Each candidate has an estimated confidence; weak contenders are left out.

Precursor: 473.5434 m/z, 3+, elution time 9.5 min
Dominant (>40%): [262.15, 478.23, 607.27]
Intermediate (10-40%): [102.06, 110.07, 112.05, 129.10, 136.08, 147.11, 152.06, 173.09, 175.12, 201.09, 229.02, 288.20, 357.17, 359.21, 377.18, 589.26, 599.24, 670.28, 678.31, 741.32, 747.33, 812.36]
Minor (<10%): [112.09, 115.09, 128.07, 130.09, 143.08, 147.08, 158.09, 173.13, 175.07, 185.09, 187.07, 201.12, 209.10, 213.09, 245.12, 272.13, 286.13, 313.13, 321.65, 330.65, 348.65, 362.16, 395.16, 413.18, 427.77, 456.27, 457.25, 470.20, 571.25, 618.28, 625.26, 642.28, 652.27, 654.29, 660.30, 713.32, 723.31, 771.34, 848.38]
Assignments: 102.06 -> imm. E; 110.07 -> imm. H; 112.09 -> imm. R-NH3; 115.09 -> internal-AA-CO; 143.08 -> internal-AA; 147.08 -> a_2; 158.09 -> y_1-NH3; 173.09 -> internal-EA-CO; 175.07 -> b_2; 175.12 -> y_1; 187.07 -> internal-GE; 201.09 -> internal-EA; 245.12 -> y_2-NH3; 262.15 -> y_2; 330.65 -> y_6-H2O²⁺; 362.16 -> b_8-H2O²⁺; 377.18 -> y_3; 413.18 -> b_4; 470.20 -> b_5; 478.23 -> y_4; 571.25 -> a_6; 589.26 -> y_5-H2O; 599.24 -> b_6; 607.27 -> y_5; 642.28 -> a_7; 652.27 -> b_7-H2O; 660.30 -> y_6-H2O; 670.28 -> b_7; 678.31 -> y_6; 713.32 -> a_8; 723.31 -> b_8-H2O; 741.32 -> b_8; 812.36 -> b_9
Proposed peptides:
  SSTHGEAAAETDSR	0.99
Monoisotopic mass: 1417.6070 Da
Intensity explained: 66%
Backbone bonds with an ion: 11 of 13
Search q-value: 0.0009
From protein: E3 ubiquitin-protein ligase UHRF1 (UHRF1, Q96T88)
Protein's organism: Homo sapiens
Order taken from the database: T3-H4

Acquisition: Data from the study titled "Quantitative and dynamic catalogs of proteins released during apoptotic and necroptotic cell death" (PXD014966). The sample was obtained from Homo sapiens. Recorded for this sample: time: 7 h; method: label-free. The proteins underwent trypsin digestion. The fragmentation method was HCD.